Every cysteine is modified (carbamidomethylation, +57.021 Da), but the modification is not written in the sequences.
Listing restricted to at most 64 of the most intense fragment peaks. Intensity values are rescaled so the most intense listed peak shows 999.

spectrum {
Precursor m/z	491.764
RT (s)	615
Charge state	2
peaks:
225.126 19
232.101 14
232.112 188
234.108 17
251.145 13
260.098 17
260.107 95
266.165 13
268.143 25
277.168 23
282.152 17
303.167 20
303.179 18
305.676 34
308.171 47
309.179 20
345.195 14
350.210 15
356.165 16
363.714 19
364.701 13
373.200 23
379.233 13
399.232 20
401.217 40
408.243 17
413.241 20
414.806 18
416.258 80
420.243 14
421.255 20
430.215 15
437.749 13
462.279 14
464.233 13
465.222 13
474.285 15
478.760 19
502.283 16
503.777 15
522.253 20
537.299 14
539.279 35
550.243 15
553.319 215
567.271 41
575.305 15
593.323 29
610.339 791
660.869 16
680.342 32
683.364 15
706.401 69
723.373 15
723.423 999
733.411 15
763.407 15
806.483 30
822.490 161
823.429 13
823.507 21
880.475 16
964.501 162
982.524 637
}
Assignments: 303.179 is y(2); 416.258 is y(3); 553.319 is y(4); 277.168 is y(4)^2; 610.339 is y(5); 305.676 is y(5)^2; 723.423 is y(6); 822.490 is y(7); 260.107 is b(2); 430.215 is b(4); 567.271 is b(5); 680.342 is b(6); 399.232 is y(3)-NH3; 593.323 is y(5)-NH3; 706.401 is y(6)-NH3; 232.112 is a(2); 345.195 is a(3); 539.279 is a(5); 982.524 is prec; 308.171 is internal LGH; 421.255 is internal LGHI
Suggested sequence: CVLGHIQR (99%)
Formula: C41H71N15O11S
Calculated mass: 981.5178 Da
Matched intensity: 80%
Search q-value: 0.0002
Observed mass: 981.513 Da
Specificity: one end was not made by the enzyme
Order not shown by the fragments: Q7-R8

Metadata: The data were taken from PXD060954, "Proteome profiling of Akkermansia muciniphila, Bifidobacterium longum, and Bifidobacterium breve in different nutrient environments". This sample is of Akkermansia muciniphila ATCC BAA-835 origin. Experimental condition: strain: ATCC BAA-835; treatment: monoculture; medium: BHI base medium; material: cell pellet; time: 24 h. Protease: trypsin. Data were collected on timsTOF Pro.